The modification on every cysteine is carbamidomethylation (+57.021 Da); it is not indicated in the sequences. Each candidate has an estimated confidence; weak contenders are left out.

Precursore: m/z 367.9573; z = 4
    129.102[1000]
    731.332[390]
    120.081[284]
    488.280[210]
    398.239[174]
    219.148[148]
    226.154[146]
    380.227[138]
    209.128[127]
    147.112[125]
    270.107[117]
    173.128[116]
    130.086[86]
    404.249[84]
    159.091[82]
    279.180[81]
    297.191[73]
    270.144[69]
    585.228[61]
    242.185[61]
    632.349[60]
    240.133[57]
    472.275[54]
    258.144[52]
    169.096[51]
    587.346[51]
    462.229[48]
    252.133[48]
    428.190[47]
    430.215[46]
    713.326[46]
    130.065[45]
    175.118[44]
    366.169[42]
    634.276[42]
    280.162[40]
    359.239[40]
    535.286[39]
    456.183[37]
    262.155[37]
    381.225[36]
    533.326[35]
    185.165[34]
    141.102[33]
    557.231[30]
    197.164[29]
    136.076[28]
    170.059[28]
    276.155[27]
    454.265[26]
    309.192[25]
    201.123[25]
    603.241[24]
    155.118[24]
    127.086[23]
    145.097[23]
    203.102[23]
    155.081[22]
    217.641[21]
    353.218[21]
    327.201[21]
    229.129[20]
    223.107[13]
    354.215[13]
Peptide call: KPATVLKPGDWEK
Posterior probability: 99%
Calculated mass: 1467.8086 Da; Matched intensity: 61%; Backbone bonds with an ion: 9 of 12; Protein: 5'-3' exoribonuclease 2 (Xrn2, Q9DBR1); Residues: 776-788; Order not shown by the fragments: K1-P2, V5-L6, G9-D10
Fragment ions: 129.102 [y1-H2O], 130.086 [y1-NH3], 147.112 [y1], 159.091 [W immonium], 209.128 [b2-NH3], 223.107 [y3-NH3++], 226.154 [b2], 252.133 [internal PAT-H2O], 258.144 [y2-H2O], 270.107 [internal PGD], 270.144 [internal PAT], 276.155 [y2], 279.180 [b8+++], 280.162 [b3-NH3], 297.191 [b3], 366.169 [y6++], 380.227 [b4-H2O], 398.239 [b4], 430.215 [y7++], 456.183 [internal PGDW], 462.229 [y3], 585.228 [internal PGDWE], 634.276 [y5], 713.326 [y6-H2O], 731.332 [y6]

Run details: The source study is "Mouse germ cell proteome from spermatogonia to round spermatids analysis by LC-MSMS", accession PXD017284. Organism(s): Mus musculus. The proteins were cleaved with trypsin. The measurements used Q Exactive HF as the mass spectrometer and HCD for fragmentation.